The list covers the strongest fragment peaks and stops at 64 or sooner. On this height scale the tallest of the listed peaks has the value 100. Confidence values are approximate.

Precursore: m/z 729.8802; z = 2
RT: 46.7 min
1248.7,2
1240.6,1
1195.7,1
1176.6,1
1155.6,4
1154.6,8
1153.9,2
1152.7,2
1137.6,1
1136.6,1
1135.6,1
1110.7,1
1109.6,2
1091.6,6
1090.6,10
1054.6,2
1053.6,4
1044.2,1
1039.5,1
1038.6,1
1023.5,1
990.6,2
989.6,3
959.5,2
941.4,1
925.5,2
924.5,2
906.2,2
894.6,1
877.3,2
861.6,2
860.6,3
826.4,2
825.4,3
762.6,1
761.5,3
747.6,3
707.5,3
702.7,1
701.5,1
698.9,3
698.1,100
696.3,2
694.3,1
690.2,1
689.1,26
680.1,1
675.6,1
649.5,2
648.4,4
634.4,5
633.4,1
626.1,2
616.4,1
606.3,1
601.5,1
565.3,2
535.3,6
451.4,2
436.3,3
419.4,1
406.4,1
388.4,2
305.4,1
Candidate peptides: {"(+304.21)-TEVLM(+15.99)ENFR": "90%"}
Modified residues: an iTRAQ 8-plex tag on the N-terminus and oxidation on M5
Molecular formula: C56[13C]7H103N16[15N]O20S
Monoisotopic mass: 1457.7491 Da
Share of listed intensity explained: 12%
Explained peaks:
ion	m/z
y3	436.3
b2	535.3
b3	634.4
b4	747.6
y6	825.4
y6 13C	826.4
y7	924.5
y7 13C	925.5
y8	1053.6
y8 13C	1054.6

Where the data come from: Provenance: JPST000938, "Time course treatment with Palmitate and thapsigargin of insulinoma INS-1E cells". The sample was taken from Rattus rattus. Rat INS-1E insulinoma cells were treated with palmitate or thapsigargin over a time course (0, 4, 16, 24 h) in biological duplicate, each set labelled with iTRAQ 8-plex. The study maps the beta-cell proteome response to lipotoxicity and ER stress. Recorded for this sample: material: INS-1E insulinoma cells; strain: INS-1E. The peptides result from digestion with trypsin. The instrument in this experiment was LTQ Orbitrap Velos; ions were fragmented by CID. Fragment m/z values are accurate only to about 0.5.